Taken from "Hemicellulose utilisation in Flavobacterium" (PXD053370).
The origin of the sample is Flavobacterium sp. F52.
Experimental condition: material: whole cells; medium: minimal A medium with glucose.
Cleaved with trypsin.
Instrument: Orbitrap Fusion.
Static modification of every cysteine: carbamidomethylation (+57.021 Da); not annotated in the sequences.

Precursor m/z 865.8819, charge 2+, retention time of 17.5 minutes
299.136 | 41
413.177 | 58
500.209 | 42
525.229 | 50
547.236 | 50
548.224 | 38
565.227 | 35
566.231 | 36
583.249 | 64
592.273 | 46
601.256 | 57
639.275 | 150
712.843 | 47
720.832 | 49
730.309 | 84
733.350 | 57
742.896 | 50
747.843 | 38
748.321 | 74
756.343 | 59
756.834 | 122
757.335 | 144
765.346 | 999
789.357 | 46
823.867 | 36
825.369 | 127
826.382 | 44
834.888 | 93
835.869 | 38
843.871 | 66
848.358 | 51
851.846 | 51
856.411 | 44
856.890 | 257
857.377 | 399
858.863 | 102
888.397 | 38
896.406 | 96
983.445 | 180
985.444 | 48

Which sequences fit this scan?
- SNPNSTFSASVNM(ox)GSSK (99%)

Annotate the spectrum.
765.35,y15++
857.38,p-NH3++
983.45,y10+
639.28,y6+
757.34,y15-NH3++ M+1
825.37,y8+
756.83,y15-NH3++
896.41,y9+
730.31,b7-H2O+
748.32,b7+
583.25,b6-H2O+
756.34,y15-H2O++
413.18,b4+
601.26,b6+
733.35,y15-CH4SO++
525.23,y5+
500.21,b5+
299.14,b3+

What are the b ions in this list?
b3, b4, b5, b6 and b7.

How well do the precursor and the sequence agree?
Computed m/z 865.8861, giving -4.9 ppm error.

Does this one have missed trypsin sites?
No missed cleavages.